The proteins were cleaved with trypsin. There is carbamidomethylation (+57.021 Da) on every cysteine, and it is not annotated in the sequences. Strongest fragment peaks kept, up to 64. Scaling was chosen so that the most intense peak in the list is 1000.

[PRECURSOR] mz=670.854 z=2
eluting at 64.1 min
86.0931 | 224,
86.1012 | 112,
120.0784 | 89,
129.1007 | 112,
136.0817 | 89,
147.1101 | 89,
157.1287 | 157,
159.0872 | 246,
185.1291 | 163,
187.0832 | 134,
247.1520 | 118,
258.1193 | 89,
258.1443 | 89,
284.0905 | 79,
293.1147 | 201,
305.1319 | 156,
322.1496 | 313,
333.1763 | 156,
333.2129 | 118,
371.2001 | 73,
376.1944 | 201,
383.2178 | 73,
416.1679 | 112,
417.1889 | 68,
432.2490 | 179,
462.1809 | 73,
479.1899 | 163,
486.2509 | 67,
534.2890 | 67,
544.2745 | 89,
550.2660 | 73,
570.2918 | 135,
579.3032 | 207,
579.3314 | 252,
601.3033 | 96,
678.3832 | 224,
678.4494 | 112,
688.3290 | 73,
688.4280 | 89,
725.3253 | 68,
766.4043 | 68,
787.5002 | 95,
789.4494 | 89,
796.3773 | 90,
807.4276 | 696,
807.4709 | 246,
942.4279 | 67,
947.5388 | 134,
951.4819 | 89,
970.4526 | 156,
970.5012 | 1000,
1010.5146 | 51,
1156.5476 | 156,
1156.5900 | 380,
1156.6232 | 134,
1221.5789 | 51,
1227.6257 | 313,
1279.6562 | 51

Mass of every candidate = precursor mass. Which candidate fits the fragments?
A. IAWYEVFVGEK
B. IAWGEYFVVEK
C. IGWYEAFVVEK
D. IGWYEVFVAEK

Candidate A. Matched ions (b and y): 10 for A, 5 for B, 2 for C and 2 for D.

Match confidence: 99%
Marked peaks: 147.1101 (y1) | 333.1763 (y3) | 432.2490 (y4) | 579.3032 (y5) | 678.3832 (y6) | 807.4276 (y7) | 970.5012 (y8) | 1156.5476 (y9) | 1227.6257 (y10) | 185.1291 (b2) | 258.1443 (y2-H2O) | 479.1899 (int WYE) | 120.0784 (imm. F)